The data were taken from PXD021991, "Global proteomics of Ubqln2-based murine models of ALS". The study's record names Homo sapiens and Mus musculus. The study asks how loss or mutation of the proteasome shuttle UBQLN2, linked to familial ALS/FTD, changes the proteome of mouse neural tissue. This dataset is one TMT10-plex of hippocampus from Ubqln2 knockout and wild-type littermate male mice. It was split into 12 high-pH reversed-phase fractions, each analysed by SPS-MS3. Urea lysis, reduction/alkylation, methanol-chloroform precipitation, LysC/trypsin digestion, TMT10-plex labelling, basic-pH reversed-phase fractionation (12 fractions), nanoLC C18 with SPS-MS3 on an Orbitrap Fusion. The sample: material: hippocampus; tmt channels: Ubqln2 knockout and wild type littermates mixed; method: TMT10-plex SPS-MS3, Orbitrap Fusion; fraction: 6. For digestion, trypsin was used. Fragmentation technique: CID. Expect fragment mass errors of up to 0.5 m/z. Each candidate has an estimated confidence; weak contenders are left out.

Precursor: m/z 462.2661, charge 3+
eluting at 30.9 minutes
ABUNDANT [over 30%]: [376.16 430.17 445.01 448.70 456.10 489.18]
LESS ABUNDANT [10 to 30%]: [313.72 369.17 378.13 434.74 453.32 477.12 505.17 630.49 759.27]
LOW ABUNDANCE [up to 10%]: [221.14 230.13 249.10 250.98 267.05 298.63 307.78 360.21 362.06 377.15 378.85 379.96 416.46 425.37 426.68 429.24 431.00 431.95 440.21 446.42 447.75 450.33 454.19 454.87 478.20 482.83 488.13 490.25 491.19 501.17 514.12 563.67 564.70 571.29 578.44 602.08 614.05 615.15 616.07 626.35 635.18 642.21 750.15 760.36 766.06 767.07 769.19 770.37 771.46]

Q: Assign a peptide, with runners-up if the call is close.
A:
#1 (tmt)-AEAEEHLK(tmt) (0.99)

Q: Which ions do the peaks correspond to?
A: 369.17 (y4-H2O 2+), 376.16 (y1), 377.15 (y1 M+1), 378.13 (y4 2+), 430.17 (b2), 431.00 (b2 M+1), 448.70 (b6 2+), 456.10 (precursor-H2O 3+), 489.18 (y2), 490.25 (y2 M+1), 501.17 (b3), 505.17 (b7 2+), 626.35 (y3), 759.27 (b5), 760.36 (b5 M+1)